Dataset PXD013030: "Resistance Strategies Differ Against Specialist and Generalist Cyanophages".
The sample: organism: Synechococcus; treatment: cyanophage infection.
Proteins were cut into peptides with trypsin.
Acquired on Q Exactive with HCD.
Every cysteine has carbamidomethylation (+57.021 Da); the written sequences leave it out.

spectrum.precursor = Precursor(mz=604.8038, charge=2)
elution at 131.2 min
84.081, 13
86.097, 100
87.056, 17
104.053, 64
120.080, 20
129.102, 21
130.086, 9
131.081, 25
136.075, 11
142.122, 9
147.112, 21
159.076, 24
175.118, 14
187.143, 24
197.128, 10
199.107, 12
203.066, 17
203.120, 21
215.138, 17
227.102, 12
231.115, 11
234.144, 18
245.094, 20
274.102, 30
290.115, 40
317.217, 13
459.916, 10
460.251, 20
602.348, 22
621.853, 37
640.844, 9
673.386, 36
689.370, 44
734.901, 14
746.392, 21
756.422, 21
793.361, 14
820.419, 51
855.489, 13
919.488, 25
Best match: SAMVM(+15.99)AGLDGIK
Reliability: 0.99
Mods: oxidation on M5
Theoretical neutral mass: 1207.5941 Da
Explained intensity: 59%
Backbone bonds with an ion: 7 of 11
What each peak is: 84.081: immonium K-NH3; 86.097: immonium L/I; 104.053: immonium M; 129.102: y(1)-H2O; 130.086: y(1)-NH3; 131.081: a(2); 147.112: y(1); 159.076: b(2); 203.120: MV-CO internal; 231.115: MV internal; 290.115: b(3); 317.217: y(3); 460.251: y(9)++; 602.348: y(6); 673.386: y(7); 756.422: y(8)-CH4SO; 820.419: y(8); 855.489: y(9)-CH4SO; 919.488: y(9)